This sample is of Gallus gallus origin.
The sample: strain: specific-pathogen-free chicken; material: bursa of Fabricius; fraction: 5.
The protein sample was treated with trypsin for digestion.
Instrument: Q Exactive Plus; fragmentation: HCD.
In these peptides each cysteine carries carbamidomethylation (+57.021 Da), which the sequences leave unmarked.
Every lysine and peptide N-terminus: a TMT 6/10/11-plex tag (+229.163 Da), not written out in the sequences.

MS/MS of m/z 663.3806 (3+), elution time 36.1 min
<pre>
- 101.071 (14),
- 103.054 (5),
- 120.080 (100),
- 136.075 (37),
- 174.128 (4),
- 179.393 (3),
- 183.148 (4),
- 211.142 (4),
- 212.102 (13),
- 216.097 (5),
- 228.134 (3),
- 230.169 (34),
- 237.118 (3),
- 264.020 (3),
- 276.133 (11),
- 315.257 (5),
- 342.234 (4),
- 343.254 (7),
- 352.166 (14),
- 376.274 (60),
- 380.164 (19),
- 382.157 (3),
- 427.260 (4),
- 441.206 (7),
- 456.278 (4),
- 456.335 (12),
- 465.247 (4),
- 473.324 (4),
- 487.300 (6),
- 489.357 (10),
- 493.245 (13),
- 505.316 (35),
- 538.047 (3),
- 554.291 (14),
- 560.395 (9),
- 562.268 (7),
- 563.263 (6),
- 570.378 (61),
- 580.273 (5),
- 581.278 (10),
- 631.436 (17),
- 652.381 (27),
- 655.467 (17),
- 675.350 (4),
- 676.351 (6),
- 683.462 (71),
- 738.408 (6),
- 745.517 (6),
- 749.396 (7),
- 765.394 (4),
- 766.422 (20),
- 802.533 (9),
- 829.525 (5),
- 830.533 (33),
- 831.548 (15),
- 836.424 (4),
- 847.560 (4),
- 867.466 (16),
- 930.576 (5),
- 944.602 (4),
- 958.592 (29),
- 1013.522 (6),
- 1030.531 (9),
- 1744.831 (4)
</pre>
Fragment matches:
imm(Q) 101.071
imm(F) 120.080
imm(Y) 136.075
int(TN) 216.097
int(LN) 228.134
intact tag 230.169
int(FQ) 276.133
a1 315.257
b1 343.254
y1 376.274
b2 456.335
y2-H2O 487.300
y2 505.316
b3 570.378
y3 652.381
a4 655.467
b4 683.462
y4-NH3 749.396
y4 766.422
a5 802.533
b5 830.533
y5 867.466
b6 958.592
y6-NH3 1013.522
y6 1030.531
Best match: LLNLFQYTNFEK (prob. 99%)
Molecular formula: C89[13C]8H148N18[15N]2O24 | Calculated mass: 1987.1184 Da | Intensity explained: 71% | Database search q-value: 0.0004 | Taxon: Gallus gallus